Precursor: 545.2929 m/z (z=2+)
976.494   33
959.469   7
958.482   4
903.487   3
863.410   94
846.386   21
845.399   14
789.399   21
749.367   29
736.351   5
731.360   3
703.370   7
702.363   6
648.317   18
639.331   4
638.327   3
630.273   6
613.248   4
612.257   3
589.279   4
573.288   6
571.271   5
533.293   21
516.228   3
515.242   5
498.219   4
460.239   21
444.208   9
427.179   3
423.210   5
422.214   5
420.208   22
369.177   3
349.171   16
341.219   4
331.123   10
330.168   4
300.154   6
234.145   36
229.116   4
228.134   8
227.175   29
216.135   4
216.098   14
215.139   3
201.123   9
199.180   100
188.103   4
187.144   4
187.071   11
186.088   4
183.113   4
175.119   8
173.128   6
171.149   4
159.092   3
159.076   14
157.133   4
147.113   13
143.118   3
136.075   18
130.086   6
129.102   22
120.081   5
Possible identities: {"ILNTDLADSK": "high, 99%"}
PTMs: none
Calculated monoisotopic mass: 1088.5714 Da
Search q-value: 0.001
Observed mass: 1088.571 Da
Order not shown by the fragments: none
Ions assigned:
* 129.102 = y1-H2O
* 130.086 = y1-NH3
* 147.113 = y1
* 159.076 = int. AD-CO
* 187.071 = int. AD
* 188.103 = int. NT-CO
* 199.180 = a2
* 201.123 = int. DL-CO
* 216.098 = int. NT
* 216.135 = y2-H2O
* 227.175 = b2
* 228.134 = int. LN
* 229.116 = int. DL
* 234.145 = y2
* 300.154 = int. DLA
* 330.168 = int. TDL
* 331.123 = int. NTD
* 341.219 = b3
* 349.171 = y3
* 420.208 = y4
* 444.208 = int. LNTD
* 533.293 = y5
* 648.317 = y6
* 731.360 = y7-H2O
* 749.367 = y7
* 845.399 = y8-H2O
* 846.386 = y8-NH3
* 863.410 = y8
* 958.482 = y9-H2O
* 959.469 = y9-NH3
* 976.494 = y9

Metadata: Digestion enzyme: trypsin. Instrument = Q Exactive HF; fragmentation = HCD.